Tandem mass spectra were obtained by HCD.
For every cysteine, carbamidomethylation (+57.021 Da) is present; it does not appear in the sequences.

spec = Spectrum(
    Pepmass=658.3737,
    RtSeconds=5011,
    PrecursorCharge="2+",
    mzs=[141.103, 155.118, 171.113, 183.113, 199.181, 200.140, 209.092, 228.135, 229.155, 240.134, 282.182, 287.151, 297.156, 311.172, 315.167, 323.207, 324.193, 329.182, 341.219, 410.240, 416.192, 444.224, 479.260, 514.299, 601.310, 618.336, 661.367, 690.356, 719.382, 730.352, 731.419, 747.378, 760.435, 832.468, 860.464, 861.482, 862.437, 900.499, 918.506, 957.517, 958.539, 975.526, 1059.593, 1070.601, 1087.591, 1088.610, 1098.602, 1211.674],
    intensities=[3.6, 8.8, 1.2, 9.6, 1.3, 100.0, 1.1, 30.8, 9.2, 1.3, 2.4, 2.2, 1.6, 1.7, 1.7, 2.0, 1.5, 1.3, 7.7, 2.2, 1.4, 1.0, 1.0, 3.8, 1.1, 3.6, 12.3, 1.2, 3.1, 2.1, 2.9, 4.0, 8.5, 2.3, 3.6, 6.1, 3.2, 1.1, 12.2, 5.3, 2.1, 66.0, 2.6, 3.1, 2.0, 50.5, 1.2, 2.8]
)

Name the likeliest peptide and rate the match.
1. NILGGTVFREPI (0.99)

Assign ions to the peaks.
229.16: y2 +PI, 514.30: y4 +RE, 661.37: y5 +F, 760.44: y6 +V, 861.48: y7 +T, 918.51: y8 +G, 975.53: y9 +G, 1088.61: y10 +L, 228.14: b2 +NI, 341.22: b3 +L, 958.54: b9, 1087.59: b10 +E, 900.50: y8-18, 957.52: y9-18, 479.26: y9-18(2+), 1070.60: y10-18, 323.21: b3-18, 324.19: b3-17, 200.14: a2, 1059.59: a10, 171.11: internal-LG, 315.17: internal-GGTV, 329.18: internal-LGGT

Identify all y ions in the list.
y2, y4, y5, y6, y7, y8, y9 and y10.

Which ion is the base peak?
That's a2 at m/z 200.140, in other words the first 2 residues (NI), charge 1+, minus CO.